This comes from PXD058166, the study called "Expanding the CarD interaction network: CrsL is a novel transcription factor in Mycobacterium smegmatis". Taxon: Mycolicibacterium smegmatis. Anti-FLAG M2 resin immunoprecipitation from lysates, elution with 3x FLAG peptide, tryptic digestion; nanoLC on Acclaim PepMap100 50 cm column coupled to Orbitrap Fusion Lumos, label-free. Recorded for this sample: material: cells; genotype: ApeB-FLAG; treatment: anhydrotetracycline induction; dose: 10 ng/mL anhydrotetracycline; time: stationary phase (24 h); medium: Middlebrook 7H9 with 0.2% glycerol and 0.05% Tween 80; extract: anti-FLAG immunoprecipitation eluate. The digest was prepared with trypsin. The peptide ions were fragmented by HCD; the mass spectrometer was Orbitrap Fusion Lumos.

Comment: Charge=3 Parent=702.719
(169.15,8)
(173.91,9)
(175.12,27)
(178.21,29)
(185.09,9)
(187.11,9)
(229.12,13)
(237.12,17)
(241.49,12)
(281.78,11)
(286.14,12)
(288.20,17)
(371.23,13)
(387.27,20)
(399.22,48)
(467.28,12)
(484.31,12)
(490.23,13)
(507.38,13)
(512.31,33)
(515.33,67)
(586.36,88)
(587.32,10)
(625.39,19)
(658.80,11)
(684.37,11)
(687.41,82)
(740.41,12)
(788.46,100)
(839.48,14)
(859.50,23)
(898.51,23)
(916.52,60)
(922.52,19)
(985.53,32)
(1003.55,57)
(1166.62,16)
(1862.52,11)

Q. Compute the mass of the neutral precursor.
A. First m/z − 1.00728, then × 3: 2105.135 Da.

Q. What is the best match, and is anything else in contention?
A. {"LGLDLIDVTYSGATTAQVLR": "99%"}

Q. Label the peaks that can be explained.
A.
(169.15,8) ?
(173.91,9) ?
(175.12,27) y1
(178.21,29) ?
(185.09,9) ?
(187.11,9) ?
(229.12,13) LD internal
(237.12,17) ?
(241.49,12) ?
(281.78,11) ?
(286.14,12) GLD internal
(288.20,17) y2
(371.23,13) a4
(387.27,20) y3
(399.22,48) b4
(467.28,12) ?
(484.31,12) a5
(490.23,13) ?
(507.38,13) ?
(512.31,33) b5
(515.33,67) y4
(586.36,88) y5
(587.32,10) ?
(625.39,19) b6
(658.80,11) ?
(684.37,11) ?
(687.41,82) y6
(740.41,12) b7
(788.46,100) y7
(839.48,14) b8
(859.50,23) y8
(898.51,23) y9-H2O
(916.52,60) y9
(922.52,19) b9-H2O
(985.53,32) y10-H2O
(1003.55,57) y10
(1166.62,16) y11
(1862.52,11) ?

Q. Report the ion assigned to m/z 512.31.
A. The signal at m/z 512.31 corresponds to b5, namely the first 5 residues (LGLDL), charge 1+.

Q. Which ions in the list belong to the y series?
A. y1, y2, y3, y4, y5, y6, y7, y8, y9, y10 and y11.

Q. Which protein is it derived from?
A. Conserved hypothetical hydrolase (MSMEI_0778, I7FED7), residues 47 to 66 (not unique: other genes encoding it, 1).